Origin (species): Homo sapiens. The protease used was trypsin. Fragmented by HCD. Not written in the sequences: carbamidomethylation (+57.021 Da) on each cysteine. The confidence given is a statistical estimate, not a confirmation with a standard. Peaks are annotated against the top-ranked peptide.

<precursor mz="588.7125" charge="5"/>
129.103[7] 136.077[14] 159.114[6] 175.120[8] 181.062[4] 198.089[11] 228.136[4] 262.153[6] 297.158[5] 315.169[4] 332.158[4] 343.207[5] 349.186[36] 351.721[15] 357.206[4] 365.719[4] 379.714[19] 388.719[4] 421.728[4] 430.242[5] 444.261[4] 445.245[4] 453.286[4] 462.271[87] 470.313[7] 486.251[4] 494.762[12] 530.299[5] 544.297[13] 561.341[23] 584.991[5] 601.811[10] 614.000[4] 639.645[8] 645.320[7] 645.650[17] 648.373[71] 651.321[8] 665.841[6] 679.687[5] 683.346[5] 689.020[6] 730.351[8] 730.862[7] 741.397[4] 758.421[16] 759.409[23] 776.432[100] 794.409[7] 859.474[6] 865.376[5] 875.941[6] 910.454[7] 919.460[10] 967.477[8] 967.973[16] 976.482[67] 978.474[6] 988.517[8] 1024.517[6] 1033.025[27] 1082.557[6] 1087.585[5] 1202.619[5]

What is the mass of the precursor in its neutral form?
Neutral mass = 5 × (m/z − 1.00728) = 2938.526 Da.

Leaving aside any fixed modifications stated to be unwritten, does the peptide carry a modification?
No.

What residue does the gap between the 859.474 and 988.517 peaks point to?
It works out to 129.043, which fits glutamate (E) (residue mass 129.043).

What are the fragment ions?
175.120: y1
262.153: y2
349.186: y3
462.271: y4
561.341: y5
648.373: y6
776.432: y7
388.719: y7²⁺
129.103: b2²⁺
470.313: b4
365.719: b6²⁺
859.474: b7
430.242: b7²⁺
988.517: b8
494.762: b8²⁺
1087.585: b9
544.297: b9²⁺
1202.619: b10
601.811: b10²⁺
665.841: b11²⁺
794.409: b13²⁺
875.941: b14²⁺
919.460: b15²⁺
976.482: b16²⁺
651.321: b16³⁺
1033.025: b17²⁺
689.020: b17³⁺
1082.557: b18²⁺
332.158: y3-NH3
444.261: y4-H2O
445.245: y4-NH3
758.421: y7-H2O
759.409: y7-NH3
379.714: y7-H2O²⁺
453.286: b4-NH3
357.206: b6-NH3²⁺
421.728: b7-NH3²⁺
486.251: b8-NH3²⁺
910.454: b15-H2O²⁺
967.477: b16-H2O²⁺
967.973: b16-NH3²⁺
1024.517: b17-NH3²⁺
228.136: int(NL)
297.158: int(SNL-H2O)
315.169: int(SNL)
136.077: imm. Y

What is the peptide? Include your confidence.
* KKVNPYEEVDQEKYSNLVQSVLSSR [99%]

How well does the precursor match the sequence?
+7.6 ppm, based on a calculated m/z of 588.7080.

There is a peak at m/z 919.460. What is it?
The identity of the m/z 919.460 peak is b15²⁺: the first 15 residues (KKVNPYEEVDQEKYS), charge 2+.

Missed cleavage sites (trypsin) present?
3 in total, after K1, K2 and K13.